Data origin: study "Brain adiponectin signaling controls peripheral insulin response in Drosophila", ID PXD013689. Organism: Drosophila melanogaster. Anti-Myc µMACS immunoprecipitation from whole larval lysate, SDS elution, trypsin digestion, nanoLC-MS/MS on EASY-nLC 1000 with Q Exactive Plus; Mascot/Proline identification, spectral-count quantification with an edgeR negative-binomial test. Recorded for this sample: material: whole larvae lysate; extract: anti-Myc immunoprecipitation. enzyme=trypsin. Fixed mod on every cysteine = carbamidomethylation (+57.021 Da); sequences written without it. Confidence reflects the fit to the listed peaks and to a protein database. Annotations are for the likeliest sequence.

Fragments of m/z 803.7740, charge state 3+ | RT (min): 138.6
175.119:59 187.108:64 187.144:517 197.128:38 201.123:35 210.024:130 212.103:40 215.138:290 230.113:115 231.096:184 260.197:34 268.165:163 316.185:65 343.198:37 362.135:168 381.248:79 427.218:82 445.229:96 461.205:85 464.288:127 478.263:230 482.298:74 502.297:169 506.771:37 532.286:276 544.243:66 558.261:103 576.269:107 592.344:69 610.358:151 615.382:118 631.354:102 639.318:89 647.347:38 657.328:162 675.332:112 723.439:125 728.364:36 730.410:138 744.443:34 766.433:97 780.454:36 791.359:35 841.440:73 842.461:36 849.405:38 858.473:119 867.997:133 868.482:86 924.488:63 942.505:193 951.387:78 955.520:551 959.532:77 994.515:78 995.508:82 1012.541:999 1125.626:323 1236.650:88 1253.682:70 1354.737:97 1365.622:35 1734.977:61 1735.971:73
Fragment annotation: 187.144 (a2), 197.128 (b2-H2O), 212.103 (internal TQ-H2O), 215.138 (b2), 230.113 (internal TQ), 231.096 (internal TE), 260.197 (y2), 268.165 (internal PGI), 316.185 (b3), 343.198 (internal LTQ), 362.135 (internal TEM), 381.248 (internal PGIL), 427.218 (b4-H2O), 445.229 (b4), 461.205 (internal TEMV), 478.263 (y8++), 482.298 (internal PGILT), 502.297 (y4), 506.771 (y9++), 558.261 (b5-H2O), 576.269 (b5), 610.358 (internal PGILTQ), 615.382 (y5), 647.347 (a6), 657.328 (b6-H2O), 675.332 (b6), 730.410 (y6), 841.440 (y7-NH3), 858.473 (y7), 867.997 (y16++), 924.488 (b9-H2O), 942.505 (b9), 955.520 (y8), 995.508 (y9-NH3), 1012.541 (y9), 1125.626 (y10), 1236.650 (y11-NH3), 1253.682 (y11), 1354.737 (y12), 1734.977 (y16), 1735.971 (y16 isotope)
Best candidate: TITEMVPGILTQLGPQDINQLK
ID confidence: confident, 99%
Mods: none | Calculated mass: 2408.2985 Da | Explained intensity: 78% | Cleavages seen: 16 of 21 | From protein: Transcription factor BTF3 (bic, Q9U9Q7) | Order taken from the database: T1-I2, P7-I9, N19-Q20, L21-K22